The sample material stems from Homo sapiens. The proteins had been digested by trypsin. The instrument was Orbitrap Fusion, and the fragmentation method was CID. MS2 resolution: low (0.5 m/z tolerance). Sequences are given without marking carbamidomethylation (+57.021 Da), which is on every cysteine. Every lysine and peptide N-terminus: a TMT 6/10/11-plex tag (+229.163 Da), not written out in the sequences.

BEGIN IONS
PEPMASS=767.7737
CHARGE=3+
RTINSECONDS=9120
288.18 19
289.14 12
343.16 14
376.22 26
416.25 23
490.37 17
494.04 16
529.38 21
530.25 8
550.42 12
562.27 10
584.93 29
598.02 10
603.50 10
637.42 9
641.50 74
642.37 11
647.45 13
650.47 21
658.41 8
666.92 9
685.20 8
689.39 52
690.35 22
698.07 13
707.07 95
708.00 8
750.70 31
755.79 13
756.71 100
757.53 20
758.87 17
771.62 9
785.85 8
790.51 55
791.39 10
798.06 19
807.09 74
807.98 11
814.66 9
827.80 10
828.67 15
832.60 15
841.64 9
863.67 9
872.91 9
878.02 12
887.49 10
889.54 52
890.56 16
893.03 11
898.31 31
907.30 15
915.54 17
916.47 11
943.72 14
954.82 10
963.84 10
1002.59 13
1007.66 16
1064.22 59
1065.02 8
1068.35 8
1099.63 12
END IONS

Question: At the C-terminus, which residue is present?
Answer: Arginine, symbol R.

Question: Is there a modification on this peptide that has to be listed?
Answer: No.

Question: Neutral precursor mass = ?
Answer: 2300.299 Da = 3 × (m/z − 1.00728).

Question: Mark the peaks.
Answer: 288.18 -> y2, 416.25 -> y3, 529.38 -> y4, 530.25 -> y4+i, 550.42 -> b9(2+), 641.50 -> b11-H2O(2+), 650.47 -> b11(2+), 658.41 -> b4 or y11(2+), 685.20 -> y12-H2O(2+), 689.39 -> y5, 690.35 -> y5+i, 698.07 -> b12-H2O(2+), 707.07 -> b12(2+), 756.71 -> b13(2+), 790.51 -> y6, 791.39 -> y6+i, 807.09 -> b14(2+), 878.02 -> b15-H2O(2+), 889.54 -> y7, 890.56 -> y7+i, 915.54 -> b7, 916.47 -> b7+i, 943.72 -> b16(2+), 1002.59 -> y8, 1007.66 -> b17(2+), 1064.22 -> b18(2+), 1099.63 -> b9

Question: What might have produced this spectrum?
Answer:
1. DSLIAGEALSLLVTCLQLR, 0.99

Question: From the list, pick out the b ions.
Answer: b7, b9, b11, b12, b13, b14, b16, b17 and b18.

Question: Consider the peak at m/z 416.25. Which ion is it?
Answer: Ion: y3. m/z: 416.25. Corresponds to the last 3 residues (QLR), charge 1+.

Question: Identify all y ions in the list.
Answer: y2, y3, y4, y5, y6, y7 and y8.

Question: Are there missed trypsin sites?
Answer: Zero.